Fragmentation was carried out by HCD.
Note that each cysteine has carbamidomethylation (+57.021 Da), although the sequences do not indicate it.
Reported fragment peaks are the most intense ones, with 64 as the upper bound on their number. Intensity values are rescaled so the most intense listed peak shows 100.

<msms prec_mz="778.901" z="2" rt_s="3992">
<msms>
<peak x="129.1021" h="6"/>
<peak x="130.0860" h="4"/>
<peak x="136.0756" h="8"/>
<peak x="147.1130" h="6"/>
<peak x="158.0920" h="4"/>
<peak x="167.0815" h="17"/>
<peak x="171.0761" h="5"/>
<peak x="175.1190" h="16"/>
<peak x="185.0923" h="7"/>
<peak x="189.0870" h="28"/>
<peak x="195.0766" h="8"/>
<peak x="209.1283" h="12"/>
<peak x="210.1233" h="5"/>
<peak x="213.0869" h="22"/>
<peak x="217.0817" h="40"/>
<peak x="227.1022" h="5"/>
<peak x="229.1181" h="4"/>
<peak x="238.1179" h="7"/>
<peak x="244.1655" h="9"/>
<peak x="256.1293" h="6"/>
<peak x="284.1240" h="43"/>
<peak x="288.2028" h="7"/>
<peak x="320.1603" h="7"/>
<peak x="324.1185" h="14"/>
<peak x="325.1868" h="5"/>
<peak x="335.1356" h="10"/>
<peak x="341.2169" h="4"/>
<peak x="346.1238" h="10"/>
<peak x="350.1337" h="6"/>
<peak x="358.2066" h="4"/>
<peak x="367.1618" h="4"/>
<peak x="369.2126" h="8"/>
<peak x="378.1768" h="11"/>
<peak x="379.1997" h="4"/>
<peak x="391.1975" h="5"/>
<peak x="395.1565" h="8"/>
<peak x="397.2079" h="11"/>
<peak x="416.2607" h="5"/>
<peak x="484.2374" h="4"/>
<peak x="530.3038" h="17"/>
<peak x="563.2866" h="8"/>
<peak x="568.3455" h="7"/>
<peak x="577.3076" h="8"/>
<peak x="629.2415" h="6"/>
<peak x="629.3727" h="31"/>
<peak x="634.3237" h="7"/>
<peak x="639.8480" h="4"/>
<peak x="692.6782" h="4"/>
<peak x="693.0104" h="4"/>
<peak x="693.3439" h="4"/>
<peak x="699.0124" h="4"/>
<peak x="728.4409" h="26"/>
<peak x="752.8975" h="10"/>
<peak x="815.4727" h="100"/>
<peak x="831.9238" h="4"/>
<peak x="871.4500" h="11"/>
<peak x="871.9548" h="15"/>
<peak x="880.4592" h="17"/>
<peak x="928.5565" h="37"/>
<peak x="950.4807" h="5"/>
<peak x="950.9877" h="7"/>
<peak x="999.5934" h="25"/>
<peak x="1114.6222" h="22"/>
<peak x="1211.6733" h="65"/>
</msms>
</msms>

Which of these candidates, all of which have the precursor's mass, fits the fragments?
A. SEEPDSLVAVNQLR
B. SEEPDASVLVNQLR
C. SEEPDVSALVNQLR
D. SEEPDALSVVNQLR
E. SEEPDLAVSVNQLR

It's D: SEEPDALSVVNQLR.

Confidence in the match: very strong
Peaks accounted for: 175.12 [y1 +R]; 288.20 [y2 +L]; 416.26 [y3 +Q]; 530.30 [y4 +N]; 629.37 [y5 +V]; 728.44 [y6 +V]; 815.47 [y7 +S]; 928.56 [y8 +L]; 999.59 [y9 +A]; 1114.62 [y10 +D]; 1211.67 [y11 +P]; 217.08 [b2 +SE]; 346.12 [b3 +E]; 629.24 [b6 +PDA]; 158.09 [y1-NH3]; 189.09 [a2]; 185.09 [internal-PD-CO]; 213.09 [internal-PD]; 227.10 [internal-EP]; 284.12 [internal-PDA]; 397.21 [internal-PDAL]; 484.24 [internal-PDALS]